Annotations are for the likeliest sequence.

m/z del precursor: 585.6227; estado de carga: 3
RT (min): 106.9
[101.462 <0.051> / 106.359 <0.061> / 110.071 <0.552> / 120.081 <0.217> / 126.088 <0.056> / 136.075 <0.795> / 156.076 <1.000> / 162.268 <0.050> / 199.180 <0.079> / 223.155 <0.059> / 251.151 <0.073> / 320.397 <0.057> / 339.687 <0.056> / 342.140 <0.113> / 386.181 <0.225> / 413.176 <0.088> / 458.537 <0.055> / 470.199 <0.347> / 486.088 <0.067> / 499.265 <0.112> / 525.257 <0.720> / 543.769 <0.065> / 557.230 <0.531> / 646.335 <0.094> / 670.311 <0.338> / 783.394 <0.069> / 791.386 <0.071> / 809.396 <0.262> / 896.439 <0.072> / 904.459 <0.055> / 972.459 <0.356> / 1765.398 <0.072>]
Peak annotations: y1 (156.076), y3 (342.140), y4 (413.176), y5 (470.199), y6 (557.230), y7 (670.311), y8 (783.394), b3 (386.181), b4 (499.265), b5 (646.335), b6 (809.396), b7 (972.459), b6-H2O (791.386), int HI-CO (223.155), int HI (251.151), imm. H (110.071), imm. F (120.081), imm. Y (136.075)
Candidate peptides:
1) TFHIFYYLLSGAGEH - secure, 99%
Modifications: none; Elemental formula: C85H115N19O22; Error: -0.1 ppm; Intensity explained: 78%; Bonds covered: 11 of 14; Taxon: Homo sapiens; Precursor neutral mass: 1753.846 Da; Order not shown by the fragments: T1-H3, G13-E14

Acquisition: Sampled organism(s): Homo sapiens. Recorded for this sample: material: cultured cells; method: SILAC triplex (light, medium, heavy), Q Exactive HCD DDA; mixed cell types: embryonic stem cells, embryonic stem cell-derived MSC, bone marrow-derived MSC; extract: chromatin-bound protein fraction; fraction: 7. MS/MS fragmentation: HCD.